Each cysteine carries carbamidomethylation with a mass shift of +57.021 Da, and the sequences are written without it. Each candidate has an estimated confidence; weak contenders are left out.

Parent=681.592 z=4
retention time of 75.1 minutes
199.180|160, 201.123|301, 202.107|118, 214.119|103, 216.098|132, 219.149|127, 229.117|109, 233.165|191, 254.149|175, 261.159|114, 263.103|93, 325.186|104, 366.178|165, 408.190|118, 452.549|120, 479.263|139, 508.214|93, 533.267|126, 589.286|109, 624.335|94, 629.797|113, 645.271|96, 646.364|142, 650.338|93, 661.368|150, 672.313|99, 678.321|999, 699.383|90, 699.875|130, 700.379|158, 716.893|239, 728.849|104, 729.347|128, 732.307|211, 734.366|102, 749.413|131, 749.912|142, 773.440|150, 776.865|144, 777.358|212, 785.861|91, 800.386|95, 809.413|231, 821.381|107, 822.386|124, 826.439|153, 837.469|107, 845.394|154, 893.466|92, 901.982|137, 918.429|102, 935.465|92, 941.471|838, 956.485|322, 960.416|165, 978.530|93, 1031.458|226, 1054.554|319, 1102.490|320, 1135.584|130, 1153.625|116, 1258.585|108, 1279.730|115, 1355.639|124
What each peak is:
* 201.123 = a2
* 214.119 = internal VN
* 216.098 = internal NT
* 229.117 = b2
* 233.165 = internal LF-CO
* 254.149 = internal PGV
* 261.159 = internal LF
* 263.103 = internal FD
* 325.186 = internal PGVA
* 366.178 = b3
* 452.549 = y13(3+)
* 479.263 = b4
* 508.214 = y4
* 629.797 = y12(2+)
* 645.271 = y5
* 661.368 = b6-H2O
* 678.321 = y13(2+)
* 728.849 = y14(2+)
* 729.347 = y14(2+) 13C
* 732.307 = y6
* 776.865 = y15-H2O(2+)
* 777.358 = y15-NH3(2+)
* 785.861 = y15(2+)
* 826.439 = b7
* 845.394 = y7
* 941.471 = b8
* 960.416 = y8
* 1031.458 = y9
* 1054.554 = b9
* 1102.490 = y10
* 1153.625 = b10
* 1258.585 = y12
* 1355.639 = y13
Call: VEHLSLFDIVNTPGVAADISHCNSK
Confidence in the match: almost certain
Modifications: only the fixed ones
Chemical formula: C118H187N33O39S
Share of listed intensity explained: 62%
Bonds covered: 17 of 24
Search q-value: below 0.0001
From protein: Malate dehydrogenase (MDH4, D8LQM3)
Order not shown by the fragments: V1-E2, S5-F7, G14-V15, C22-K25

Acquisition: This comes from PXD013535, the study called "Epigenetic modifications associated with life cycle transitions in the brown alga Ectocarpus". The sample originates from Ectocarpus siliculosus. Conditions of this sample: strain: Ec32; material: histones from isolated nuclei; extract: acid-extracted histones, SDS-PAGE gel band, protease digest. Protease for the digest: trypsin. The mass spectrometer used was Q Exactive HF-X, with HCD as the fragmentation method.